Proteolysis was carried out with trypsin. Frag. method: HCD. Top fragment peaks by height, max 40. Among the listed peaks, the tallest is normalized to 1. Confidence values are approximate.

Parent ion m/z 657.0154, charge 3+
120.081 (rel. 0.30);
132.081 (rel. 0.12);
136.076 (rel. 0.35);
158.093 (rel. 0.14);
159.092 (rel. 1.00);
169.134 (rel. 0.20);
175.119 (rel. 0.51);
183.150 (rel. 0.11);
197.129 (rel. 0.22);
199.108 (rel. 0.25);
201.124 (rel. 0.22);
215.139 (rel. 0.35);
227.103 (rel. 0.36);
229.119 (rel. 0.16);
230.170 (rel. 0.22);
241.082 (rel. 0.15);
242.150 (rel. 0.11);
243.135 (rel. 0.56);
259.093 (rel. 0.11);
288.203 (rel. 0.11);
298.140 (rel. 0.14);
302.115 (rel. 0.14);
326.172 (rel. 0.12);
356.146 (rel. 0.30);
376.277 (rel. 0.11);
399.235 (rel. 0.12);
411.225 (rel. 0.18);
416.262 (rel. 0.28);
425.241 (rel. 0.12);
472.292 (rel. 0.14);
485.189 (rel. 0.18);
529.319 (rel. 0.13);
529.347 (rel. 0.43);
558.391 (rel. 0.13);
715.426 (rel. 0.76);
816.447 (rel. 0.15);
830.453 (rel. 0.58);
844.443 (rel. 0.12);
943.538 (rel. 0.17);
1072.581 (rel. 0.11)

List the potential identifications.
IEVSLPEEELDWIQLR (confident)

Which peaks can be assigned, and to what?
y1-NH3 158.093, immonium W 159.092, y1 175.119, internal PE-CO 199.108, internal SL 201.124, a2 215.139, internal PE 227.103, internal EV 229.119, internal EE-H2O 241.082, internal IQ 242.150, b2 243.135, internal EE 259.093, y2 288.203, internal DW 302.115, internal PEE 356.146, y3-NH3 399.235, b4-H2O 411.225, y3 416.262, internal PEEE 485.189, y4 529.347, y5 715.426, y6 830.453, y7 943.538, y8 1072.581